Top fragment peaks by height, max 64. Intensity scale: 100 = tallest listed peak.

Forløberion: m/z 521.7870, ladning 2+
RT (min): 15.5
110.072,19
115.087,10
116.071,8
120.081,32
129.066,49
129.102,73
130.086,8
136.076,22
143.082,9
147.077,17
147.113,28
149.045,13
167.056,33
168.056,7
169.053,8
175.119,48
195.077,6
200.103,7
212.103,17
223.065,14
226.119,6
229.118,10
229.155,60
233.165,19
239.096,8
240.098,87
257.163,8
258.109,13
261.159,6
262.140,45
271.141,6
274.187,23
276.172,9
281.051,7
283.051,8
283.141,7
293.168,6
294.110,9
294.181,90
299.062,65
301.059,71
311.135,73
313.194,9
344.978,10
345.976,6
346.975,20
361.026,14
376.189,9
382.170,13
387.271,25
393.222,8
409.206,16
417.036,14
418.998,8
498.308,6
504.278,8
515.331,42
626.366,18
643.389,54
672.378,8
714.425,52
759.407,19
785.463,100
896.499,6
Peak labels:
- 175.119: y1 +R
- 274.187: y2 +V
- 387.271: y3 +L
- 515.331: y4 +Q
- 643.389: y5 +Q
- 714.425: y6 +A
- 785.463: y7 +A
- 258.109: b2 +EQ
- 257.163: y2-NH3
- 498.308: y4-NH3
- 626.366: y5-NH3
- 896.499: y8-NH3
- 240.098: b2-H2O
- 311.135: b3-H2O
- 382.170: b4-H2O
- 271.141: internal QAA
Candidate: EQAAQQLVR (prob. 0.99)
Mods: none
Chemical formula: C43H75N15O15
Precursor mass error: +2.6 ppm
Explained intensity: 38%
Cleavages seen: 7 of 8
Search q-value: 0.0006
Order taken from the database: E1-Q2

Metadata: Proteins were cut into peptides with trypsin. The fragmentation method was HCD, and the measurements were made on Q Exactive.